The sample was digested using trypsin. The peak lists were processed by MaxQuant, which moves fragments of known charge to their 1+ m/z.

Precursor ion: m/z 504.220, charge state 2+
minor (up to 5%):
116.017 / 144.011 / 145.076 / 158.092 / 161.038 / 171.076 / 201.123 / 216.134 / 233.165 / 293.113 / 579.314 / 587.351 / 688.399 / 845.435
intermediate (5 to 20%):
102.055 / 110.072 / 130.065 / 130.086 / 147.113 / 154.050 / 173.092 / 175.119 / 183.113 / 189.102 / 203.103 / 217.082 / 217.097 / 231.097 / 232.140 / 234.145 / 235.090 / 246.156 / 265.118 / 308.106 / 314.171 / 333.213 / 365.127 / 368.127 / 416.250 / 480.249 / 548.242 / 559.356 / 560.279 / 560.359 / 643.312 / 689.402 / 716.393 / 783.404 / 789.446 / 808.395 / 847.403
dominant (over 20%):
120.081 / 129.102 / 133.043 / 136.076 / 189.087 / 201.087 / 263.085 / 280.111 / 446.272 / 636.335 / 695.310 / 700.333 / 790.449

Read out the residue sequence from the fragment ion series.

In neutral form, the 2+ precursor at m/z 504.220 has a mass of 1006.425 Da.

y series, C-terminal end first, starting from the mass of water plus a proton (19.018):
y1 147.113: +128.095 = K
y2 234.145: +87.032 = S
y3 333.213: +99.068 = V
y4 480.249: +147.036 = M(+15.99)
y5 643.312: +163.063 = Y
y6 700.333: +57.021 = G
y7 847.403: +147.070 = F
What remains between the final y ion and the whole peptide (MH+)? 160.03 = C(+57.02)

b series (read from the N-terminus; start 1.007, a proton):
b2 308.106: +307.099 = maybe C(+57.02) + F; order not shown
b3 365.127: +57.021 = G

The matched peptide is C[+57.0215]FGYM[+15.9949]VSK, calculated mass 1006.425 Da.

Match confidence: near certain, 99%
Peaks accounted for: 120.081 [imm. F], 129.102 [y1-H2O], 130.086 [y1-NH3], 133.043 [a1], 136.076 [imm. Y], 147.113 [y1], 216.134 [y2-H2O], 234.145 [y2], 280.111 [a2], 308.106 [b2], 333.213 [y3], 365.127 [b3], 368.127 [GYM[+15.9949] internal], 416.250 [y4-CH4SO], 480.249 [y4], 579.314 [y5-CH4SO], 636.335 [y6-CH4SO], 643.312 [y5], 700.333 [y6], 783.404 [y7-CH4SO], 847.403 [y7]